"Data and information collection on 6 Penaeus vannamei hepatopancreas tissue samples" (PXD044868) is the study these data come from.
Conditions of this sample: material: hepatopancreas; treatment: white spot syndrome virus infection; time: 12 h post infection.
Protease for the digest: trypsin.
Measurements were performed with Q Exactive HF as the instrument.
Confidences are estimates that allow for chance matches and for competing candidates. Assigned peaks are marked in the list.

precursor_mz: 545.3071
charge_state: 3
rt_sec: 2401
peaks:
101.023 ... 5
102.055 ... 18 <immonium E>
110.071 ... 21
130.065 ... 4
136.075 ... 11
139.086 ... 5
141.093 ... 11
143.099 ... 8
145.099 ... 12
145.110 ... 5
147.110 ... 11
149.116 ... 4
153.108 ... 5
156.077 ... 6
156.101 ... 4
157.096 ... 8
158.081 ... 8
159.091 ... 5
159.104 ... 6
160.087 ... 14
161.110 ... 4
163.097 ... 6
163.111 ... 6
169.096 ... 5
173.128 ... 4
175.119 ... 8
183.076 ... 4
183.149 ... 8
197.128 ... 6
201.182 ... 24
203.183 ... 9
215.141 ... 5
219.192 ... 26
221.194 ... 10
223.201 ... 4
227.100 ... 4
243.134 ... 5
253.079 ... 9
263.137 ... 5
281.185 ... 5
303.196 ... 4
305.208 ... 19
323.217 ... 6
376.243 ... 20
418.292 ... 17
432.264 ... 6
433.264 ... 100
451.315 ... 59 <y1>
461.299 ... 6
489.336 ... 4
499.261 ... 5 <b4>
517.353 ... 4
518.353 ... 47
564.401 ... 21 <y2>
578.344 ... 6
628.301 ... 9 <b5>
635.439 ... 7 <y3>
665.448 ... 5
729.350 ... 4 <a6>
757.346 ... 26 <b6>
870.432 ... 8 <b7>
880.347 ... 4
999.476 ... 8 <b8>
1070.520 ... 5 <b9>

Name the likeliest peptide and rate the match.
RDLNEELEALK(+304.21) [99%]

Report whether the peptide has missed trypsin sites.
After R1; 1 in total.

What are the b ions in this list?
b4, b5, b6, b7, b8 and b9.

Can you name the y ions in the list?
y1, y2 and y3.